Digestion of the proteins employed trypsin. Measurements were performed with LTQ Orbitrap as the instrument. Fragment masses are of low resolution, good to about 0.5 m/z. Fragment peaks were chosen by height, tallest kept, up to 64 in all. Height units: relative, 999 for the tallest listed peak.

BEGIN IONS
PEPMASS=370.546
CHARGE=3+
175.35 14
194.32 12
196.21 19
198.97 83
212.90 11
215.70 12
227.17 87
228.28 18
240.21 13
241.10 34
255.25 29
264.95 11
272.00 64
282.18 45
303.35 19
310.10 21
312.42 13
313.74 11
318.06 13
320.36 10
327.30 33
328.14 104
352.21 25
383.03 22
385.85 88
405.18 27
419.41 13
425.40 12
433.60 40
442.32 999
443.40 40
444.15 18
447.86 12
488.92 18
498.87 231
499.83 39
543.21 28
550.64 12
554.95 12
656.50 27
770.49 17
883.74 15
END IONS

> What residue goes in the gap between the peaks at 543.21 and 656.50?
The distance between the peaks is 113.29, which fits the residue mass of leucine or isoleucine (L/I), 113.08.

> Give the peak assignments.
383.03 [y3], 543.21 [y4], 272.00 [y4++], 656.50 [y5], 385.85 [y6++], 442.32 [y7++], 498.87 [y8++], 227.17 [b2], 198.97 [a2]

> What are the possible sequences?
LLLNLC[Carbamidomethyl]AHR (99%)

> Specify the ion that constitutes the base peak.
Identity of m/z 442.32: y7++ - the last 7 residues (LNLCAHR), charge 2+.

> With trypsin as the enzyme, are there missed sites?
It has none.